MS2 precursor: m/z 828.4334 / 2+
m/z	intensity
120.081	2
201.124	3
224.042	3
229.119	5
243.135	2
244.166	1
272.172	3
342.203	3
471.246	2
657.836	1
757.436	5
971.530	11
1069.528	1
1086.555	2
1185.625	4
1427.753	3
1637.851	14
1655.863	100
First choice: EVIEVDVDETVRPR, high, 99%
Mods: none; Formula: C70H118N20O26; Precursor mass error: -0.2 ppm; Matched intensity: 86%; Bond coverage: 7 of 13; Source protein: Aconitate hydratase A (citB, P09339); Residues: 847-860; Protein's organism: Bacillus subtilis; Precursor neutral mass: 1654.852 Da
Fragment matches: 272.172 -> y(2), 757.436 -> y(6), 971.530 -> y(8), 1086.555 -> y(9), 1185.625 -> y(10), 657.836 -> y(11)++, 1427.753 -> y(12), 229.119 -> b(2), 342.203 -> b(3), 471.246 -> b(4), 1069.528 -> y(9)-NH3, 201.124 -> a(2), 1655.863 -> parent

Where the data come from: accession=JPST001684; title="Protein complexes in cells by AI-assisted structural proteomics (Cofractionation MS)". This one is from Bacillus subtilis subsp. subtilis str. 168. The study maps protein–protein interactions in Bacillus subtilis by combining in-cell crosslinking MS, co-fractionation MS and AlphaFold-Multimer structure prediction. In this co-fractionation dataset, lysates of cells crosslinked in vivo with DSSO and of untreated cells (three replicates each) were separated by size exclusion chromatography and fractions analysed by label-free LC-MS/MS to compare co-elution profiles. Sample details: strain: 168. Proteins were proteolysed with trypsin. Mass spectrometer: Q Exactive.